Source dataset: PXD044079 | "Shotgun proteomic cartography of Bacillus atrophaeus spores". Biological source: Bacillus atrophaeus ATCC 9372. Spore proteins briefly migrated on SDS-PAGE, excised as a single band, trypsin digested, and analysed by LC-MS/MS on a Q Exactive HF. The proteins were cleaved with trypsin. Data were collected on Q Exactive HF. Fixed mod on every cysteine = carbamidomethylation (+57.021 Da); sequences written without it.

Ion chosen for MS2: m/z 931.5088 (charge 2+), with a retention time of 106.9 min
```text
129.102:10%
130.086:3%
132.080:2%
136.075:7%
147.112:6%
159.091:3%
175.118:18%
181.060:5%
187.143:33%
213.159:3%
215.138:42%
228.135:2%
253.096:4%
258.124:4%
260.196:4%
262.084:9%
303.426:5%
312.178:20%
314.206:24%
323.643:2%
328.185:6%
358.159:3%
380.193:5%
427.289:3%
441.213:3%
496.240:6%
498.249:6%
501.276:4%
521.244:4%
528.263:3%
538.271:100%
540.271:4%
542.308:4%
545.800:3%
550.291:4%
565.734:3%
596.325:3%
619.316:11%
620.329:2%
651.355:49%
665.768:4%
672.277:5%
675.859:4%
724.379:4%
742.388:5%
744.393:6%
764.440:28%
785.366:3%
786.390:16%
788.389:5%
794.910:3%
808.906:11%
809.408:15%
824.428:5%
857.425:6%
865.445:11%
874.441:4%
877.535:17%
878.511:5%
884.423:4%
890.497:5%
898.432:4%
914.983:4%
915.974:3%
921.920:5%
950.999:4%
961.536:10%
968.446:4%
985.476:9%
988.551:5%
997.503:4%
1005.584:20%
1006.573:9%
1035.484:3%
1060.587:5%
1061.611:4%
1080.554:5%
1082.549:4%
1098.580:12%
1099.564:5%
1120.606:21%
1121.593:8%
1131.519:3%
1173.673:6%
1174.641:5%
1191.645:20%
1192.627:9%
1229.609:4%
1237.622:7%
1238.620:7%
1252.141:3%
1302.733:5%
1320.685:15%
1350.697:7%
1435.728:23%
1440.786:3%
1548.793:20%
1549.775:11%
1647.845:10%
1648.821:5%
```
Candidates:
#1 TIVLDEADQLILPEHR, 0.99
PTMs: none
Bonds covered: 14 of 15
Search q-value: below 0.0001
Source protein: ATP-dependent RNA helicase (BATR1942_01310, A0ABM5LTU3)
Position in protein: 149-164
Neutral mass: 1861.003 Da
Order not fixed by the main ion series: T1-I2
Matched peaks:
m/z 175.118: y1
m/z 187.143: a2
m/z 213.159: IV internal
m/z 215.138: b2
m/z 312.178: y2
m/z 314.206: b3
m/z 328.185: VLD internal
m/z 358.159: LDE internal
m/z 427.289: b4
m/z 441.213: y3
m/z 521.244: y4-NH3
m/z 538.271: y4
m/z 542.308: b5
m/z 596.325: y10(2+)
m/z 651.355: y5
m/z 724.379: b7-H2O
m/z 742.388: b7
m/z 764.440: y6
m/z 824.428: y14(2+)
m/z 857.425: b8
m/z 877.535: y7
m/z 968.446: b9-NH3
m/z 985.476: b9
m/z 988.551: y8-NH3
m/z 1005.584: y8
m/z 1080.554: b10-H2O
m/z 1098.580: b10
m/z 1120.606: y9
m/z 1191.645: y10
m/z 1320.685: y11
m/z 1435.728: y12
m/z 1548.793: y13
m/z 1647.845: y14